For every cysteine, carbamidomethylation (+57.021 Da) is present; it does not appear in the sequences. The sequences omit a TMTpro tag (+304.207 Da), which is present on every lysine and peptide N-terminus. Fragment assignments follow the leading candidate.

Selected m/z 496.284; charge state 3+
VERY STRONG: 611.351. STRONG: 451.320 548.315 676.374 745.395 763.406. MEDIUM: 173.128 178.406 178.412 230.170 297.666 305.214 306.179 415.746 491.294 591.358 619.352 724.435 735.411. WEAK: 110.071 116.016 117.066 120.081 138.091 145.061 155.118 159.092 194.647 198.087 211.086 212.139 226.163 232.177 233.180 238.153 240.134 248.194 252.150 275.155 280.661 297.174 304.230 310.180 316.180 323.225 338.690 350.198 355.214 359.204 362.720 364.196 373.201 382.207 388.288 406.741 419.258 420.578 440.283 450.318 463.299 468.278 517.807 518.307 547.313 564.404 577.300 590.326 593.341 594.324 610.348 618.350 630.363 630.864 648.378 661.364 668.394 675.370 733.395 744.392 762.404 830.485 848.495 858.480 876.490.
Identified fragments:
  117.066 int(GS-CO)
  145.061 int(GS)
  159.092 W immonium
  226.163 y1^2
  297.666 y2-NH3^2
  305.214 whole tag
  306.179 y2^2
  362.720 y3^2
  451.320 y1
  463.299 a1
  491.294 b1
  548.315 b2
  591.358 a3
  593.341 y2-H2O
  594.324 y2-NH3
  611.351 y2
  619.352 b3
  648.378 a4
  676.374 b4
  724.435 y3
  735.411 a5
  745.395 b5-H2O
  763.406 b5
  848.495 a6
  858.480 b6-H2O
  876.490 b6
Best candidate: WGAGSICK
How sure: high, 99%
Mods: only the fixed ones
Bond coverage: 7 of 7
Observed mass: 1485.830 Da

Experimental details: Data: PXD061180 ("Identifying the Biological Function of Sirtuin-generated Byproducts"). Taxon: Homo sapiens. The study asks whether O-acetyl-ADP-ribose, a byproduct of sirtuin deacetylation, and related metabolites bind proteins. HCT116 cell lysates were treated with water or each metabolite, heated over a temperature gradient, and the soluble proteome was quantified in one TMTpro multiplex using a proteome integral solubility (PISA) assay. The runs are basic reversed-phase fractions of that single multiplex. Experimental condition: strain: HCT116; material: cell lysate; extract: soluble fraction after 48-58 °C heat gradient; multiplexed treatments: water control, O-acetyl-ADP-ribose, ADP-ribose, nicotinamide, NAD, AMP (1 mM each). Cleaved with trypsin. For these measurements the instrument was Orbitrap Fusion Lumos and fragmentation was done by HCD.